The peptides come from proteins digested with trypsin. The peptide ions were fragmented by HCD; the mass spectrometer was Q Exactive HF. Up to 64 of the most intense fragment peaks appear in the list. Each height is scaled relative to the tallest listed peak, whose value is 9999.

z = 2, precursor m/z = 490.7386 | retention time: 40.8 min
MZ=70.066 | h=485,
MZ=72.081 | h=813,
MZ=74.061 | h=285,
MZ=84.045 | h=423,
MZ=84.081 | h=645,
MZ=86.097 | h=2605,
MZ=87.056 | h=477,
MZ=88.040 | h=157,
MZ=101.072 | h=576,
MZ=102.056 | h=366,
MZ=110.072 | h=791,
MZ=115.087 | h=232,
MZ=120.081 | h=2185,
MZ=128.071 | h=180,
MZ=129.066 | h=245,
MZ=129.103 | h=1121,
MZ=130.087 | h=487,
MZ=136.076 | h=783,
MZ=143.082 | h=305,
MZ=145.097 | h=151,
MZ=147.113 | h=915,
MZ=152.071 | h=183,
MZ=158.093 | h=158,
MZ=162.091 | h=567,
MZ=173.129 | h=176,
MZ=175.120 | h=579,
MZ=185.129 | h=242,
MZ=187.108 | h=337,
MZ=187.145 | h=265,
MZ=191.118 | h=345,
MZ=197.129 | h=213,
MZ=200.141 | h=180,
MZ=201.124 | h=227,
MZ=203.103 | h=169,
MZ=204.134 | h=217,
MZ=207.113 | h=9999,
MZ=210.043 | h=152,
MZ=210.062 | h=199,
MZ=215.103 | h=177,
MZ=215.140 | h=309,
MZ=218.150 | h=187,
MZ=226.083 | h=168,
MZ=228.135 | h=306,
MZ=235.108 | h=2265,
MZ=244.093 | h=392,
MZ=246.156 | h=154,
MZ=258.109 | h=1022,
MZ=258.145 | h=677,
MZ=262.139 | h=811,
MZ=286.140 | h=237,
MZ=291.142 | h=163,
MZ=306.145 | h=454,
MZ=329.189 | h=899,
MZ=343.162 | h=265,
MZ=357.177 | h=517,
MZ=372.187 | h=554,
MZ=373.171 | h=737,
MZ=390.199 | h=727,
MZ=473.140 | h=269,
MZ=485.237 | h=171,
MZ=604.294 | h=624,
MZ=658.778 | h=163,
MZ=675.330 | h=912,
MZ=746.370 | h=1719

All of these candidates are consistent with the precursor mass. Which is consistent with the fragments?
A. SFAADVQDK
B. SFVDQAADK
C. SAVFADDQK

Best fit: A
Matching b and y ions: 8 for A, 4 for B and 3 for C.

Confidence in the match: 99%
Explained peaks:
m/z 72.081: V immonium
m/z 84.045: Q-NH3 immonium
m/z 84.081: K-NH3 immonium
m/z 88.040: D immonium
m/z 101.072: Q immonium
m/z 115.087: internal-AA-CO
m/z 120.081: F immonium
m/z 129.103: y1-H2O
m/z 130.087: y1-NH3
m/z 143.082: internal-AA
m/z 147.113: y1
m/z 187.108: internal-DV-CO
m/z 200.141: internal-VQ-CO
m/z 207.113: a2
m/z 215.103: internal-DV
m/z 228.135: internal-VQ
m/z 235.108: b2
m/z 244.093: internal-QD
m/z 258.109: internal-AAD
m/z 262.139: y2
m/z 286.140: internal-ADV
m/z 306.145: b3
m/z 343.162: internal-DVQ
m/z 357.177: internal-AADV
m/z 372.187: y3-H2O
m/z 373.171: y3-NH3
m/z 390.199: y3
m/z 604.294: y5
m/z 675.330: y6
m/z 746.370: y7